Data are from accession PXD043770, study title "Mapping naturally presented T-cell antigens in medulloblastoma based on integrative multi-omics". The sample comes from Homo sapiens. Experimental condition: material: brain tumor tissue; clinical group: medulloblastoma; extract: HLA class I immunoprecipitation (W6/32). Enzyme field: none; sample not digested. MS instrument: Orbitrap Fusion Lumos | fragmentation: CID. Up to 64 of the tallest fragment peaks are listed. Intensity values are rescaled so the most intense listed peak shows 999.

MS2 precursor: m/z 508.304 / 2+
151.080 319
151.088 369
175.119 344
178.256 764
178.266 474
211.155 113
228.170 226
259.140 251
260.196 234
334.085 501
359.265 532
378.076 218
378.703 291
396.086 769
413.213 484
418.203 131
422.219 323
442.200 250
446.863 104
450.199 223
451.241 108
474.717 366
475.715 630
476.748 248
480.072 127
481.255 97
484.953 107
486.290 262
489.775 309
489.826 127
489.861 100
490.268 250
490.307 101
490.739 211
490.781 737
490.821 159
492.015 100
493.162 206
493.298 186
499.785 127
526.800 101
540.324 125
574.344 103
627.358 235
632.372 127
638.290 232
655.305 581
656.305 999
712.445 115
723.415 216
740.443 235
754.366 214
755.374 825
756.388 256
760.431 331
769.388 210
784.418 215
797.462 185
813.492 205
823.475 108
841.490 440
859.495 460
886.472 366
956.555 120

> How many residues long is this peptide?
9 residues.

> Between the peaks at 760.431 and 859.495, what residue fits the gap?
A residue mass of 99.068, that of valine (V), matches the observed gap of 99.064.

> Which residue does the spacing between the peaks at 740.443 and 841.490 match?
The gap amounts to 101.047; the matching residue is threonine (T) at residue mass 101.048.

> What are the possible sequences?
RVQGVSITR, near certain, 99%

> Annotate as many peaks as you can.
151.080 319 ?
151.088 369 ?
175.119 344 y_1
178.256 764 ?
178.266 474 ?
211.155 113 ?
228.170 226 ?
259.140 251 y_2-NH3
260.196 234 ?
334.085 501 ?
359.265 532 ?
378.076 218 ?
378.703 291 ?
396.086 769 ?
413.213 484 ?
418.203 131 ?
422.219 323 ?
442.200 250 ?
446.863 104 ?
450.199 223 ?
451.241 108 ?
474.717 366 ?
475.715 630 ?
476.748 248 ?
480.072 127 ?
481.255 97 ?
484.953 107 ?
486.290 262 ?
489.775 309 ?
489.826 127 ?
489.861 100 ?
490.268 250 ?
490.307 101 ?
490.739 211 ?
490.781 737 ?
490.821 159 ?
492.015 100 ?
493.162 206 ?
493.298 186 ?
499.785 127 precursor-NH3^2+
526.800 101 ?
540.324 125 b_5
574.344 103 ?
627.358 235 b_6
632.372 127 y_6
638.290 232 ?
655.305 581 ?
656.305 999 ?
712.445 115 a_7
723.415 216 b_7-NH3
740.443 235 b_7
754.366 214 ?
755.374 825 ?
756.388 256 ?
760.431 331 y_7
769.388 210 ?
784.418 215 ?
797.462 185 ?
813.492 205 a_8
823.475 108 b_8-H2O
841.490 440 b_8
859.495 460 y_8
886.472 366 ?
956.555 120 ?